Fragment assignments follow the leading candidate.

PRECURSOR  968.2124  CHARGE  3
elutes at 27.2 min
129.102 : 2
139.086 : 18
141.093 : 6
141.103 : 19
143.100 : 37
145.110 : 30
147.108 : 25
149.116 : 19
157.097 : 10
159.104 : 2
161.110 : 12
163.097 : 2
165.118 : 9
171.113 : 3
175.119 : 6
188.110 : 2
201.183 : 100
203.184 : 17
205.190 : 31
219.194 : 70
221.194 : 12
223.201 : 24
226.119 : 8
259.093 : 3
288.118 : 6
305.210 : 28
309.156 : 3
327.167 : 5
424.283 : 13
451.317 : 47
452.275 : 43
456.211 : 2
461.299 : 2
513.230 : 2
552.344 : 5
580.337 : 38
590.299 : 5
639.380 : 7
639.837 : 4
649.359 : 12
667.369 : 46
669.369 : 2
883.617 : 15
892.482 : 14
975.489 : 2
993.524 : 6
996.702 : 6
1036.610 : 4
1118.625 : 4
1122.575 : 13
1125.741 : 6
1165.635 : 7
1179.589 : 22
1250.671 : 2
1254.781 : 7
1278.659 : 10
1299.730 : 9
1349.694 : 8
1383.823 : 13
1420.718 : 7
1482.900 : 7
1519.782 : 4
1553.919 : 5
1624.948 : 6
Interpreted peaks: 451.317 y1 +K(itraq8) | 883.617 y2 +K(itraq8) | 996.702 y3 +I | 1125.741 y4 +E | 1254.781 y5 +E | 1383.823 y6 +E | 1482.900 y7 +V | 1553.919 y8 +A | 1624.948 y9 +A | 1118.625 y15^2 | 452.275 b1 +(itraq8)-F | 580.337 b2 +Q | 667.369 b3 +S | 892.482 b5 +PQ | 993.524 b6 +T | 1122.575 b7 +E | 1179.589 b8 +G | 1278.659 b9 +V | 1349.694 b10 +A | 1420.718 b11 +A | 1519.782 b12 +V | 649.359 b3-18 | 424.283 a1 | 552.344 a2 | 639.380 a3 | 1250.671 a9 | 288.118 int. TEG | 309.156 int. PQT-18 | 327.167 int. PQT | 513.230 int. PQTEG | 305.210 whole tag
Candidates, best first:
- (itraq8)-FQSPQTEGVAAVEEEIK(itraq8)K(itraq8) | confident
Mass error: -2.1 ppm
Intensity explained: 45%
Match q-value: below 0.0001
Precursor neutral mass: 2901.615 Da
Order taken from the database: P4-Q5

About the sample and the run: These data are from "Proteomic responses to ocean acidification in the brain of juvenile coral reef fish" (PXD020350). Organism of origin: Acanthochromis polyacanthus. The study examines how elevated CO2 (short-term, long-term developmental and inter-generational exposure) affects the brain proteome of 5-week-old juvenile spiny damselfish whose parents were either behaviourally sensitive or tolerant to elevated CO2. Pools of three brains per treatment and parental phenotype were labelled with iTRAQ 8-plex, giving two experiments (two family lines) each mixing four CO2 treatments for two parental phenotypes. Protein digestion was performed with trypsin. Instrument: Q Exactive HF.